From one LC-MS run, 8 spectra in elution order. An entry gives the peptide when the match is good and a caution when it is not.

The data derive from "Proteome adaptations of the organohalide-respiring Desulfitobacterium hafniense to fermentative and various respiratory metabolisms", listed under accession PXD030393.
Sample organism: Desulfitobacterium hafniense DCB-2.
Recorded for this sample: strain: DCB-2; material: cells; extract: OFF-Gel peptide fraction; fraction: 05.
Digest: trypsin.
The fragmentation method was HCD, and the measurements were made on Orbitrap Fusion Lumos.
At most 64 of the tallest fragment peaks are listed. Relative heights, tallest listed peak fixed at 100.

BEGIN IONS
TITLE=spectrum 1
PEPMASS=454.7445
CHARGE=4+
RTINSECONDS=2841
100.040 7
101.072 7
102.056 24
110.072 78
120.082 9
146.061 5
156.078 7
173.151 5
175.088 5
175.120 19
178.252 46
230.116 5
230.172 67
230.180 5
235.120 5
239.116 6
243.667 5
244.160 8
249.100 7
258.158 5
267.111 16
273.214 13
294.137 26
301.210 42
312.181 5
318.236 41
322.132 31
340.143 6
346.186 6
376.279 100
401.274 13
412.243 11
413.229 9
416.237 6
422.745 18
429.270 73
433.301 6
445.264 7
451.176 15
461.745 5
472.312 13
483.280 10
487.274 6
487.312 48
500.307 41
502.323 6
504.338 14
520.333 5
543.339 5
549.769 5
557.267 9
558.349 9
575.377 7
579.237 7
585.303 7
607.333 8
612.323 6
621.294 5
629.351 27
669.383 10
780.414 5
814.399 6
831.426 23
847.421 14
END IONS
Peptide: (+229.16)-AQAEW(+31.99)HEQAQK(+229.16) (highly likely)
Bonds covered: 9 of 10; From protein: Major membrane immunogen, membrane-anchored lipoprotein (Dhaf_1503, B8FP30)
Annotation: y1 376.279; imm H 110.072; b2 429.270; tag ion 230.172; y2-NH3 487.312; b1 301.210; b3 500.307; b4 629.351; imm E 102.056; internal-HE 267.111; y2 504.338; b5 847.421; a1 273.214; a3 472.312; a2 401.274; b2-NH3 412.243; b3-NH3 483.280; y3-NH3 558.349; b7^2 557.267; y2-NH3^2 244.160; y7-H2O^2 585.303; internal-HE-H2O 249.100; imm Q 101.072; y3 575.377; internal-HE-CO 239.116; b4-NH3 612.323; b8^2 621.294

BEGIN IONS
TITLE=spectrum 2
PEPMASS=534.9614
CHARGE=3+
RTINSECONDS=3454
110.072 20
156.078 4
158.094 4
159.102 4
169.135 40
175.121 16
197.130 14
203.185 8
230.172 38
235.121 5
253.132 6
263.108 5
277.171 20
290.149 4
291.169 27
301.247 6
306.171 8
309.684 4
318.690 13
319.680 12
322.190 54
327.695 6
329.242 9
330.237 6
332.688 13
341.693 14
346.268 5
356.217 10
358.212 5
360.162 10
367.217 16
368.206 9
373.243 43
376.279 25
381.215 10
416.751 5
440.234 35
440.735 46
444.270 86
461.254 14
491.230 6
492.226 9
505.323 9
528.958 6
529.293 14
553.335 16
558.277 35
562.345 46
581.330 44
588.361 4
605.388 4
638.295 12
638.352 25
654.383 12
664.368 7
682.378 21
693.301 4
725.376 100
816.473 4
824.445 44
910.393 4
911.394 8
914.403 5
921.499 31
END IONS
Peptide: (+229.16)-VDHTPVM(+31.99)GEK(+229.16) (highly likely)
Bonds covered: 9 of 9; From protein: Ribonuclease J (rnj, B8FQY7)
Annotation: y4 725.376; b2 444.270; y3 562.345; b3 581.330; y5 824.445; internal-PV-CO 169.135; tag ion 230.172; y6 921.499; b3^2 291.169; y1 376.279; b4 682.378; imm H 110.072; a3 553.335; b4^2 341.693; internal-PV 197.130; y6^2 461.254; b4-H2O^2 332.688; a4 654.383; internal-PVM(+31.99) 360.162; b5-H2O^2 381.215; y2 505.323; b1 329.242; b4-H2O 664.368; p-H2O^3 528.958; a1 301.247; internal-VM(+31.99) 263.108

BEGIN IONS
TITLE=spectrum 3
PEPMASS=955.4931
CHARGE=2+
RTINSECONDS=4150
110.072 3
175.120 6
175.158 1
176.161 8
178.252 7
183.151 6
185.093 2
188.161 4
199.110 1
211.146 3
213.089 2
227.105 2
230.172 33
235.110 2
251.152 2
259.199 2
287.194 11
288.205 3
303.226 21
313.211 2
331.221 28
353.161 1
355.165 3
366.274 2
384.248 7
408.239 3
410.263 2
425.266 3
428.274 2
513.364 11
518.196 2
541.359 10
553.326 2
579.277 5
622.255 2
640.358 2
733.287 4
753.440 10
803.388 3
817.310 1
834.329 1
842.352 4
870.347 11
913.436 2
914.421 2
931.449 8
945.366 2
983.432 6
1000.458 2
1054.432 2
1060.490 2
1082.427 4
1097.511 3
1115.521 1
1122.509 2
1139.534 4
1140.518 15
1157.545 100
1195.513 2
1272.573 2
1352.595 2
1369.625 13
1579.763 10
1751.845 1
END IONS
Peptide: (+229.16)-TPIPDPEQM(+31.99)SQHIR (highly likely)
Bonds covered: 13 of 13; From protein: 3-chloro-4-hydroxyphenylacetate reductive dehalogenase (cprA, P81594)
Annotation: y9 1157.545; tag ion 230.172; b1 331.221; a1 303.226; y9-NH3 1140.518; y11 1369.625; a3 513.364; b3 541.359; b5 753.440; y13 1579.763; y7 931.449; y1 175.120; internal-PI-CO 183.151; y9^2 579.277; y9-H2O 1139.534; internal-PEQM(+31.99)SQ 733.287; y2 288.205; y3 425.266; internal-PI 211.146; y3-NH3 408.239; y6 803.388; internal-PEQ 355.165; imm H 110.072; internal-PE 227.105; internal-PD 213.089; internal-PEQM(+31.99) 518.196; y10 1272.573; y5 640.358; y7-NH3 914.421; internal-HI 251.152; internal-PD-CO 185.093; y7-H2O 913.436; b2-H2O 410.263; y8 1060.490; y11-NH3 1352.595; b2 428.274; y4 553.326; internal-PE-CO 199.110; internal-SQH 353.161

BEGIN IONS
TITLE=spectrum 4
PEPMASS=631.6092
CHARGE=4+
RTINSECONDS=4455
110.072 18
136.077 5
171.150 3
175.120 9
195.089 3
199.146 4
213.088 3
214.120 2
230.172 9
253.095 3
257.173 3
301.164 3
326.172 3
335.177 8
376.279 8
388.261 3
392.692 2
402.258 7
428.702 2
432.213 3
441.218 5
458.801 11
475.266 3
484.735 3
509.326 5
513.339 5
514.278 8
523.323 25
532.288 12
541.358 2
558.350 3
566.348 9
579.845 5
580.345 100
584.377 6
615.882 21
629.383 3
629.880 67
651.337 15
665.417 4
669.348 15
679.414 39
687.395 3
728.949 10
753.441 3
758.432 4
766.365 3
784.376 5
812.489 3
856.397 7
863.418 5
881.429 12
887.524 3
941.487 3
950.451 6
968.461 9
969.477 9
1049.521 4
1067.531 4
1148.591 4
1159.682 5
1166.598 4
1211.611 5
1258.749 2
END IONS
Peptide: not identified

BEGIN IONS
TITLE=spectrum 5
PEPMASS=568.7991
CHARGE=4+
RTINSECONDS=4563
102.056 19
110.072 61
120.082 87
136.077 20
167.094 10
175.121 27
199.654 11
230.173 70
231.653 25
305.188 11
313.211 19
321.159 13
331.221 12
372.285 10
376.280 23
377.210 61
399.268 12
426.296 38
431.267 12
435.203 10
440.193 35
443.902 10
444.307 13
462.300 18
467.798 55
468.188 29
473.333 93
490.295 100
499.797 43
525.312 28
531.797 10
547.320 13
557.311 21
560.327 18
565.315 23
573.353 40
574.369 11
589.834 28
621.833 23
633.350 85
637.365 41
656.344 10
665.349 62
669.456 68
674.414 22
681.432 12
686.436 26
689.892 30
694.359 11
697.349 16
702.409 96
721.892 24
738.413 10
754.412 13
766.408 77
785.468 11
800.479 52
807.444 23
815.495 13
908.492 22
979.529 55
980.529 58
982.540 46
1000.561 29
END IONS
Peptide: (+229.16)-M(+15.99)IFELSEDHVM(+31.99)MRK(+229.16) (about even); (+229.16)-M(+15.99)IFELSEDHVMM(+31.99)RK(+229.16) (about even)
From protein: Acyl-CoA dehydrogenase domain protein (Dhaf_2863, B8FXG7)
Annotation, taking the likeliest candidate: b2 490.295; b4-CH4SO 702.409; imm F 120.082; b4 766.408; tag ion 230.173; imm H 110.072; b1 377.210; b3 637.365; b2-CH4SO 426.296; y1 376.280; y5-NH3 908.492; imm E 102.056; a2 462.300; y9^2 697.349; b5-CH4SO 815.495; y6^2 531.797; a4 738.413

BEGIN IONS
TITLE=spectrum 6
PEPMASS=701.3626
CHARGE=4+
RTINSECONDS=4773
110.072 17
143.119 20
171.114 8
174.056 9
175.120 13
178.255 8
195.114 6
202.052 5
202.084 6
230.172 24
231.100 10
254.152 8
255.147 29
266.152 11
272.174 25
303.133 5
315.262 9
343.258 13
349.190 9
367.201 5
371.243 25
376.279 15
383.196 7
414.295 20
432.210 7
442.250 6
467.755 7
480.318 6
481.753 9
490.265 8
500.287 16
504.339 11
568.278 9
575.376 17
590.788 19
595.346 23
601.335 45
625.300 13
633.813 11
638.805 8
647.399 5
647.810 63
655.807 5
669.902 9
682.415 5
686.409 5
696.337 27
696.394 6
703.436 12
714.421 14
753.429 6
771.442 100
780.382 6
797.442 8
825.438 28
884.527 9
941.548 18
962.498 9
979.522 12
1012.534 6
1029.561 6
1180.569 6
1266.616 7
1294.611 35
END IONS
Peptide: unassigned

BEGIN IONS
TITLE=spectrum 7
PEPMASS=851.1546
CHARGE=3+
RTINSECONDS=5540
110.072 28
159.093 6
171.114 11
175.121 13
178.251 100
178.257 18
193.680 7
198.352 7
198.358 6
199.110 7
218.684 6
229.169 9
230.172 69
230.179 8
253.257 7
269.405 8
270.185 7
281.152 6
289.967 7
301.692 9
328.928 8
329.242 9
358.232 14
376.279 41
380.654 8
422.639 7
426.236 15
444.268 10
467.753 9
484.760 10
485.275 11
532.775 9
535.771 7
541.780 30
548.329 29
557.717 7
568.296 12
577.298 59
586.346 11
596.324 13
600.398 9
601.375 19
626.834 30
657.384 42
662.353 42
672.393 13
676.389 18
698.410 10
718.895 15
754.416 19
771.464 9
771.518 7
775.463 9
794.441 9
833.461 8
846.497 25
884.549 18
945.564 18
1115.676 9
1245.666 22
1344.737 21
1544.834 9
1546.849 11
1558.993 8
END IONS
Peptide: no peptide assigned

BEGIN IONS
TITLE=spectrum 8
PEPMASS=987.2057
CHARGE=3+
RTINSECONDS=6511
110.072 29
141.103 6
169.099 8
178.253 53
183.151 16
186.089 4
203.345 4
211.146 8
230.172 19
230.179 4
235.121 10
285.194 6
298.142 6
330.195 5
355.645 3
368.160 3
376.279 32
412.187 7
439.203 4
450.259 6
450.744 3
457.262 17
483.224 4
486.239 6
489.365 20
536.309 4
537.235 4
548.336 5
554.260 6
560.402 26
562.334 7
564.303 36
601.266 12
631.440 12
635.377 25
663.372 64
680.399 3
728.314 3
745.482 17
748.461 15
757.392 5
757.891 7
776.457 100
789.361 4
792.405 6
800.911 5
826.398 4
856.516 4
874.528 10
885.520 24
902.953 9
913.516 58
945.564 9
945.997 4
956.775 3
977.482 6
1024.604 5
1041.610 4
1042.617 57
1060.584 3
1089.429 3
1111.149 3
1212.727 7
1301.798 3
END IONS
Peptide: (+229.16)-GYNVLHPIGW(+31.99)DSFGLPAENAAIK(+229.16) (highly likely)
Bonds covered: 18 of 22; From protein: Leucine--tRNA ligase (leuS, B8FUR3)
Annotation: b5 776.457; b4 663.372; b6 913.516; y8 1042.617; b3 564.303; y1 376.279; imm H 110.072; y3 560.402; a4 635.377; a6 885.520; y2 489.365; tag ion 230.172; b6^2 457.262; y5 745.482; internal-PI-CO 183.151; a5 748.461; internal-PIGW(+31.99)D 601.266; y4 631.440; internal-HP 235.121; y6 874.528; b14^2 902.953; y7 945.564; internal-PA 169.099; internal-PI 211.146; b11^2 13C 757.891; internal-PAEN 412.187; b8^2 562.334; y10 1212.727; internal-PAE 298.142; internal-PA-CO 141.103; internal-PIGW(+31.99) 486.239; internal-PAENAA 554.260; b2 450.259; b12^2 800.911; b11^2 757.392; y8-H2O 1024.604; a3 536.309; internal-PAENA 483.224; y6-H2O 856.516; internal-NA 186.089; y11^2 680.399